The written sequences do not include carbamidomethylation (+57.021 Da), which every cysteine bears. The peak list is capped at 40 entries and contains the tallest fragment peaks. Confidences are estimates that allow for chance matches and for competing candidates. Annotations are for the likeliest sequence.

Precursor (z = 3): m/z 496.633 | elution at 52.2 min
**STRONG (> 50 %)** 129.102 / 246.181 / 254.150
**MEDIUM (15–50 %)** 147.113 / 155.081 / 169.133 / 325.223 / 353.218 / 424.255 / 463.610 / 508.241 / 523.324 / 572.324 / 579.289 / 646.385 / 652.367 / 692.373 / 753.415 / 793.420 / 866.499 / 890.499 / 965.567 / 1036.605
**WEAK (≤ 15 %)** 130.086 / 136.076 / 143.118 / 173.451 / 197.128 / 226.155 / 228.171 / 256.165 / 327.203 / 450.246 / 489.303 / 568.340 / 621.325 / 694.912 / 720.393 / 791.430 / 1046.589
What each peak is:
- y1-H2O+, 129.102
- y1-NH3+, 130.086
- imm(Y), 136.076
- y1+, 147.113
- PG internal, 155.081
- a2+, 169.133
- b2+, 197.128
- a3+, 226.155
- y2+, 246.181
- b3+, 254.150
- GVV internal, 256.165
- a4+, 325.223
- GVVA internal, 327.203
- b4+, 353.218
- PGVVA internal, 424.255
- y13+++, 463.610
- y4+, 489.303
- TYKD internal, 508.241
- b6+, 523.324
- y10++, 568.340
- y12++, 646.385
- y5+, 652.367
- y13++, 694.912
- y6+, 753.415
- y7+, 866.499
- y8+, 965.567
- y9+, 1036.605
Putative IDs:
* VPGVVAVLTYKDVK (99%)
Modifications: none; Intensity explained: 77%; Protein's organism: Sulfurospirillum multivorans; Neutral mass: 1486.877 Da; Order not shown by the fragments: K11-D12
Another precursor seems to contribute: VKEGLGLTIEQFR (3+), giving b2+ 228.171, y3+ 450.246, y4+ 579.289, y5+ 692.373, y6+ 793.420

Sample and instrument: The study covers Sulfurospirillum multivorans and Sulfurospirillum cavolei NBRC 109482. Conditions of this sample: material: cells; extract: crude extract, short SDS gel cleanup. Digestion: trypsin. Mass spectrometer: Orbitrap Fusion. Fragmentation method: HCD.